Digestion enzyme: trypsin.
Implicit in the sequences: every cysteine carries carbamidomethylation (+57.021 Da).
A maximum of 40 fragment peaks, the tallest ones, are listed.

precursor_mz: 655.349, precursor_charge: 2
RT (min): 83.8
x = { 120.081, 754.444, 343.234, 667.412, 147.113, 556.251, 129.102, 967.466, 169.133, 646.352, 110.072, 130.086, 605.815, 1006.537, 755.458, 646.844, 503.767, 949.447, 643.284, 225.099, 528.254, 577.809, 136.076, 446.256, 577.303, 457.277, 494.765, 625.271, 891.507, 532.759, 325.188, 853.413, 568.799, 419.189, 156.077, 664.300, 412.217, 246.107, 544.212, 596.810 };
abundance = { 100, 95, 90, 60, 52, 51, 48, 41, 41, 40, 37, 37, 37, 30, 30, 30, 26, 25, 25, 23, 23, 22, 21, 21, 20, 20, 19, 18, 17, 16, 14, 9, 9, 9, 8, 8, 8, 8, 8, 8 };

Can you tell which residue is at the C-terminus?
Residue: lysine (K).

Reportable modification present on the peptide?
Yes: deamidation on N4.

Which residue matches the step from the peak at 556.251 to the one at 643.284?
With a residue mass of 87.032, serine (S) matches the gap of 87.033.

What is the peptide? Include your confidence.
VGFN[+0.9840]HSPINPVK - confident, 99%

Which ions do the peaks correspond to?
147.113 is y1 | 343.234 is y3 | 457.277 is y4 | 667.412 is y6 | 754.444 is y7 | 891.507 is y8 | 446.256 is y8++ | 1006.537 is y9 | 503.767 is y9++ | 577.303 is y10++ | 605.815 is y11++ | 419.189 is b4 | 556.251 is b5 | 643.284 is b6 | 853.413 is b8 | 967.466 is b9 | 532.759 is b10++ | 130.086 is y1-NH3 | 494.765 is y9-H2O++ | 596.810 is y11-H2O++ | 625.271 is b6-H2O | 949.447 is b9-H2O | 129.102 is a2 | 528.254 is a5 | 225.099 is int. HS | 325.188 is int. PIN | 412.217 is int. SPIN | 110.072 is imm(H) | 120.081 is imm(F) | 577.809 is y10++ isotope

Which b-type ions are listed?
b4, b5, b6, b8, b9 and b10.

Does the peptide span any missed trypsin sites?
Zero missed sites.